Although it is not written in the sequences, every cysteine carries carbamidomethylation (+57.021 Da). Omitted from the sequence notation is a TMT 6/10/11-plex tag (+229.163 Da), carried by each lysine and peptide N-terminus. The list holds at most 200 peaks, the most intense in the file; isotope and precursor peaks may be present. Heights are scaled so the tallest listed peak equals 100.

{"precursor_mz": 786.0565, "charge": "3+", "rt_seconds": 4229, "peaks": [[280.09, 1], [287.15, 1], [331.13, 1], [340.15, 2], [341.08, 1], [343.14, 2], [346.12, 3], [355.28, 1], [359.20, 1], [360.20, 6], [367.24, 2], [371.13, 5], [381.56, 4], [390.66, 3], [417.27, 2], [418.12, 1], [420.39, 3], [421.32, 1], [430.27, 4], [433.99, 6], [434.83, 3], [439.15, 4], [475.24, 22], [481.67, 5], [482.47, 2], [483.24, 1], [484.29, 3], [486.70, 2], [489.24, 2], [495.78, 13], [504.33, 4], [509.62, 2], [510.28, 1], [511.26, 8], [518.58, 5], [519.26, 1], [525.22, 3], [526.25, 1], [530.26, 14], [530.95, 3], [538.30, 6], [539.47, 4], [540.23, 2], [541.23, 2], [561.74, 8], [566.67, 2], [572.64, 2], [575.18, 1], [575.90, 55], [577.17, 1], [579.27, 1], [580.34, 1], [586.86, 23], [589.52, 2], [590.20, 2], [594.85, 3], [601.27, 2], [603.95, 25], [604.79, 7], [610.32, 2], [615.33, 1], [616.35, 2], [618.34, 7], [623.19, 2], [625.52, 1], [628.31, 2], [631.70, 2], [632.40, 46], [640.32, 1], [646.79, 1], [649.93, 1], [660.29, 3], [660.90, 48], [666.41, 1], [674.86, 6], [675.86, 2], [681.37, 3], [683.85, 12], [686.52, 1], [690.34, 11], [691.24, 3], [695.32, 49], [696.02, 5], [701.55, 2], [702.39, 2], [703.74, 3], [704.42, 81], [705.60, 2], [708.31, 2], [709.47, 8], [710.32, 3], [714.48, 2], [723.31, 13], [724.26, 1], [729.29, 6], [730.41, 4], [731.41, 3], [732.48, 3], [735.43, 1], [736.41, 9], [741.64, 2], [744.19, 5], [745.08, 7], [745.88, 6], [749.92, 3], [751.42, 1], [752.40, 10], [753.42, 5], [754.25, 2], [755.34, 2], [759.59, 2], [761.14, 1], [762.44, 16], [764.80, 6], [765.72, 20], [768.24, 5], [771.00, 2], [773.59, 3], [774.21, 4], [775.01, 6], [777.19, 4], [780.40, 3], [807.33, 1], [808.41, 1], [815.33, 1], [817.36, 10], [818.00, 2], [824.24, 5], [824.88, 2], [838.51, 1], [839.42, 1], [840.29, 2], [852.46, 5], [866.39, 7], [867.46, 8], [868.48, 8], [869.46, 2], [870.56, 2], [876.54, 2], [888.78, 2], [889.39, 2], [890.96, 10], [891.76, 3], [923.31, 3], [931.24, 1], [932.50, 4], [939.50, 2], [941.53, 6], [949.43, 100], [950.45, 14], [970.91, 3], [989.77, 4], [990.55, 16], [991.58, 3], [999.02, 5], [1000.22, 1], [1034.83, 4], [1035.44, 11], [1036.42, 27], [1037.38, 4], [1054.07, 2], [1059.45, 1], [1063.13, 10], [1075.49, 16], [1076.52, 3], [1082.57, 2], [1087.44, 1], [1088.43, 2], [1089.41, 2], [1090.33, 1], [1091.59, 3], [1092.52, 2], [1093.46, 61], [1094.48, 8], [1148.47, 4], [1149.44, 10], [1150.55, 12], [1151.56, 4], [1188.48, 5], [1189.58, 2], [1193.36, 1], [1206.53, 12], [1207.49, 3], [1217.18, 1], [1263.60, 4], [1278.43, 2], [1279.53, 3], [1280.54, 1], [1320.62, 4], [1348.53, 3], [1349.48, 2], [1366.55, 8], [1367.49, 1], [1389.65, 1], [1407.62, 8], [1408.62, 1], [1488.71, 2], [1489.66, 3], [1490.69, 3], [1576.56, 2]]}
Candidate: HGSPTAPICLGSPEFTDQGR, probability 0.99
Mods: only the fixed ones; Molecular formula: C98[13C]4H159N28[15N]O33S; Theoretical neutral mass: 2355.1480 Da; Mass error: -0.2 ppm; Protein: Pleckstrin homology domain-containing family A member 7 (PLEKHA7, Q6IQ23); Residues: 534-553; Organism: Homo sapiens; Neutral mass: 2355.148 Da
Fragment annotation: 360.20 is y3 | 475.24 is y4 | 495.78 is b8^2 | 511.26 is b3 | 575.90 is b9^2 | 603.95 is y11^2 | 632.40 is b10^2 | 660.90 is b11^2 | 683.85 is y12^2 | 695.32 is b12-H2O^2 | 704.42 is b12^2 | 709.47 is b5 | 710.32 is b5+i | 723.31 is y6 | 724.26 is y6+i | 752.40 is a6 | 762.44 is b6-H2O | 780.40 is b6 | 817.36 is b14^2 | 852.46 is y7 | 890.96 is b15^2 | 941.53 is b16^2 | 949.43 is y8 | 950.45 is y8+i | 990.55 is b8 | 991.58 is b8+i | 999.02 is b17^2 | 1036.42 is y9 | 1037.38 is y9+i | 1063.13 is b18^2 | 1075.49 is y10-H2O | 1076.52 is y10-H2O+i | 1091.59 is b19^2 | 1093.46 is y10 | 1094.48 is y10+i | 1150.55 is b9 | 1151.56 is b9+i | 1206.53 is y11 | 1207.49 is y11+i | 1263.60 is b10 | 1320.62 is b11 | 1366.55 is y12 | 1367.49 is y12+i | 1407.62 is b12 | 1408.62 is b12+i

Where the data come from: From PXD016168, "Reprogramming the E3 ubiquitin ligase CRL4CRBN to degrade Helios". Species sampled: Homo sapiens. Sample conditions: run type: fraction series; strain: Jurkat; material: cells; health: T-cell acute lymphoblastic leukemia cell line; time: 4 hours; tmt channels: vehicle (DMSO) x3, ALV1 1 µM, ALV2 1 µM; fraction: 6. Digestion was done with trypsin. Recorded with CID fragmentation (instrument: Orbitrap Fusion Lumos). Fragment m/z values are accurate only to about 0.5.